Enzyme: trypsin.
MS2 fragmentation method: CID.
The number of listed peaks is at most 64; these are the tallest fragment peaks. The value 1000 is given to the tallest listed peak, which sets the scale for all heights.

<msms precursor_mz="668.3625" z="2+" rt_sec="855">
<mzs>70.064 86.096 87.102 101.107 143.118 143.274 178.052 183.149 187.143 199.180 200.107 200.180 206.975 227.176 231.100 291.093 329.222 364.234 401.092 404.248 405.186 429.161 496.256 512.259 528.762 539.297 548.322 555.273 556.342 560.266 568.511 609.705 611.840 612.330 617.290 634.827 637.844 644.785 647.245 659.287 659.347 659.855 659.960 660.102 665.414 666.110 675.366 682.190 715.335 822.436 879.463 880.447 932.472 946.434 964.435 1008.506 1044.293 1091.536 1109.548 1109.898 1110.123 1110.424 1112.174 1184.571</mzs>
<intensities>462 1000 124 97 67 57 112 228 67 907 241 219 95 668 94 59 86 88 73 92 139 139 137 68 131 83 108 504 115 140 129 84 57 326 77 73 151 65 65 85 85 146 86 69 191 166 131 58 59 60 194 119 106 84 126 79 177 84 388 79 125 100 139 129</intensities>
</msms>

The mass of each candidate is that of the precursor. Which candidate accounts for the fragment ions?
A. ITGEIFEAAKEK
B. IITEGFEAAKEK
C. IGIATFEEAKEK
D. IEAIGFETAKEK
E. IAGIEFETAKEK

Selected: B, IITEGFEAAKEK.

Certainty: 0.99
Peak identities:
y3 404.248
y6 675.366
y7 822.436
y8 879.463
y9 1008.506
y10 1109.548
y10++ 555.273
b2 227.176
b9 932.472
y10-H2O 1091.536
a2 199.180
prec-H2O++ 659.347
prec-NH3++ 659.855
internal TE 231.100
immonium L/I 86.096
immonium K 101.107